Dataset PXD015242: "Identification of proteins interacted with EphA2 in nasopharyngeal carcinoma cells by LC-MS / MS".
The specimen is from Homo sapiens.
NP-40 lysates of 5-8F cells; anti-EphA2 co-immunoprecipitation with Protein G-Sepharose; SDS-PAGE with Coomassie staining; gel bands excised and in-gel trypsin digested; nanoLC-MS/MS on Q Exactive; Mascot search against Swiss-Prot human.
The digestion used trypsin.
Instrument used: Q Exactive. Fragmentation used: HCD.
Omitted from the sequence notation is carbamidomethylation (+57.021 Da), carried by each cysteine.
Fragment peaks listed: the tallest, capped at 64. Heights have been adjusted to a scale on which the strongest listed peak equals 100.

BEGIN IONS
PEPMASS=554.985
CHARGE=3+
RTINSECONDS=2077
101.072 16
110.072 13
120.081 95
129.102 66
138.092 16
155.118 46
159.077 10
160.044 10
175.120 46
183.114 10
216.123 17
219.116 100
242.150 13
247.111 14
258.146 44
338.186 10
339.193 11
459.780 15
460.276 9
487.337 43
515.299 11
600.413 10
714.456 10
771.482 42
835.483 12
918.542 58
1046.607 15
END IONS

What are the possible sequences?
M(+15.99)VSAVLQFGNIALKR (99%)

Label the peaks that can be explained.
m/z 219.116: a2
m/z 120.081: imm. F
m/z 918.542: y8
m/z 175.120: y1
m/z 258.146: int(VSA)
m/z 487.337: y4
m/z 771.482: y7
m/z 101.072: imm. Q
m/z 1046.607: y9
m/z 459.780: y8 2+
m/z 247.111: b2
m/z 242.150: int(LQ)
m/z 515.299: y9-NH3 2+
m/z 183.114: b2-CH4SO
m/z 159.077: int(SA)
m/z 600.413: y5
m/z 714.456: y6

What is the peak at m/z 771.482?
Identity of m/z 771.482: y7 - the last 7 residues (GNIALKR), charge 1+.

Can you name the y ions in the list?
y1, y4, y5, y6, y7, y8 and y9.